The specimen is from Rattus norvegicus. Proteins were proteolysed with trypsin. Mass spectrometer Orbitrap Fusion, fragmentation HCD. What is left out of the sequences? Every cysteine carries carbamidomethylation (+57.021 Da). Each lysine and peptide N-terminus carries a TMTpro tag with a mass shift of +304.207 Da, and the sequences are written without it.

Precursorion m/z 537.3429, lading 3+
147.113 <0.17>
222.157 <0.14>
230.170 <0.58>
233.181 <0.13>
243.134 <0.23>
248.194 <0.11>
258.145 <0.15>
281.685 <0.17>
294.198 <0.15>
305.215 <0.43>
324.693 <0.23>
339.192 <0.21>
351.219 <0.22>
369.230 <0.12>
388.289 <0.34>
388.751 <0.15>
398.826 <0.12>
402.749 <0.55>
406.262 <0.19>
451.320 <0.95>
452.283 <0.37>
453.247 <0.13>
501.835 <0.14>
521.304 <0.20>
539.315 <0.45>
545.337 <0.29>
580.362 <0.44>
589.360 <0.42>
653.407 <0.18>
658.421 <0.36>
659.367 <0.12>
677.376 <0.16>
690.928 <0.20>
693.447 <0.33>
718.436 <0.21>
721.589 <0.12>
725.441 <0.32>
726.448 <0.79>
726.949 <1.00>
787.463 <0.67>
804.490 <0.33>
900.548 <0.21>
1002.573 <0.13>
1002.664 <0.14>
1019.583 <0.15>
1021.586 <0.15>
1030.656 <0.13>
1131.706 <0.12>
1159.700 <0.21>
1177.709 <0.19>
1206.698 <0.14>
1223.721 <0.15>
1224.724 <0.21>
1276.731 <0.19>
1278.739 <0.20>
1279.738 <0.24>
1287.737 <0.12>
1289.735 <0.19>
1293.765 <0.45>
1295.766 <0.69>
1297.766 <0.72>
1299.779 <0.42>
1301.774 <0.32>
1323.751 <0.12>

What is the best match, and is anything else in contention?
1. TRLEILEK [99%]

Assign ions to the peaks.
451.320 [y1], 787.463 [b4-NH3], 402.749 [b4(2+)], 580.362 [y2], 305.215 [whole tag], 658.421 [b3-NH3], 804.490 [b4], 693.447 [y3], 545.337 [b2-NH3], 1159.700 [b7], 900.548 [b5-NH3], 406.262 [b1], 281.685 [b2(2+)], 1002.664 [a6], 1030.656 [b6], 1131.706 [a7]